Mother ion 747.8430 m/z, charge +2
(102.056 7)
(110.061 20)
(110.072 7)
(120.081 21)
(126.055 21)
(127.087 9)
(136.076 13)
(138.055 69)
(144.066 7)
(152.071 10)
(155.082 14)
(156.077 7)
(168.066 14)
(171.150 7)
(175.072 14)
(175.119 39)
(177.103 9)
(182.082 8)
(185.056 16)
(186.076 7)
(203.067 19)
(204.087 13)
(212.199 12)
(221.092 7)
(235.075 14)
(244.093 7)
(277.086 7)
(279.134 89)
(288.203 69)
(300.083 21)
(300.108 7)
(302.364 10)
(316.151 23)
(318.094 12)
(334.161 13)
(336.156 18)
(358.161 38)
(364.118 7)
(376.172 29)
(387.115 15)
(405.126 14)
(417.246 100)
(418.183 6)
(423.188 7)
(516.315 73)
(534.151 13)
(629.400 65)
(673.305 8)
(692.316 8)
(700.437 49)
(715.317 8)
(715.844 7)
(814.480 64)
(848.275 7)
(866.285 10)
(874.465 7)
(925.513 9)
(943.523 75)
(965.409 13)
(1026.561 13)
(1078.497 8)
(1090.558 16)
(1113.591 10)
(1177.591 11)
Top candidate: DSDSM(ox)ENALVELR (secure, 99%)
Precursor error: +3.1 ppm | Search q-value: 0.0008 | Order taken from the database: D1-S2
Identified fragments: 175.119 y1, 288.203 y2, 417.246 y3, 516.315 y4, 629.400 y5, 700.437 y6, 814.480 y7, 943.523 y8, 1090.558 y9, 1177.591 y10, 203.067 b2, 318.094 b3, 405.126 b4, 866.285 b8, 925.513 y8-H2O, 1026.561 y9-CH4SO, 1113.591 y10-CH4SO, 185.056 b2-H2O, 300.083 b3-H2O, 387.115 b4-H2O, 534.151 b5-H2O, 848.275 b8-H2O, 175.072 a2, 715.844 parent-CH4SO²⁺, 235.075 internal-SM(ox), 244.093 internal-EN, 277.086 internal-M(ox)E, 364.118 internal-SM(ox)E, 102.056 imm. E

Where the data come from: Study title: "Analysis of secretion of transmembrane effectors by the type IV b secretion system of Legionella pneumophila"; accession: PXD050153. In terms of species, the sample is from Legionella pneumophila. Peptides were produced with trypsin as the protease. Measured on Q Exactive (HCD).